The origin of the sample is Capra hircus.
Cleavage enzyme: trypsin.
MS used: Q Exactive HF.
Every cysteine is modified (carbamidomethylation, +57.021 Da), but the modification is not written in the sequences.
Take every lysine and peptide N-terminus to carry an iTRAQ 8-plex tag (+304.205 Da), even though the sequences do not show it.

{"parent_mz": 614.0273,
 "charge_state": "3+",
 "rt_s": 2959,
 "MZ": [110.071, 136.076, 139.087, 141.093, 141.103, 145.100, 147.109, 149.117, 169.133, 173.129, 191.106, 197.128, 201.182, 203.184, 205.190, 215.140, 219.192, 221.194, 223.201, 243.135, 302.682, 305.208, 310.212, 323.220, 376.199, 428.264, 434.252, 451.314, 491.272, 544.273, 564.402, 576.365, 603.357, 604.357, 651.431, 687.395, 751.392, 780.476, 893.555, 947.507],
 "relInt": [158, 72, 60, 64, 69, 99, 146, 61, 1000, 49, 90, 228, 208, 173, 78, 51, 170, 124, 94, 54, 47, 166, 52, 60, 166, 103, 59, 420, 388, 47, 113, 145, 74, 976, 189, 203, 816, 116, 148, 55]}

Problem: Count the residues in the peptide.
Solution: Its length is 11 residues.

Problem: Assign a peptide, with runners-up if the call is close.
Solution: Q(+0.98)GLM(+15.99)PVLESLK [0.99]

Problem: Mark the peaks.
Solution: 169.133 = internal-PV-CO, 197.128 = internal-PV, 305.208 = cleaved tag, 310.212 = internal-PVL, 434.252 = b1, 451.314 = y1, 491.272 = b2, 564.402 = y2, 576.365 = a3, 604.357 = b3, 651.431 = y3, 687.395 = b4-CH4SO, 751.392 = b4, 780.476 = y4, 893.555 = y5, 947.507 = b6

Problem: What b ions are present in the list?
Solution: b1, b2, b3, b4 and b6.

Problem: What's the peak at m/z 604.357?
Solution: m/z 604.357 is due to b3, that is, the first 3 residues (QGL), charge 1+.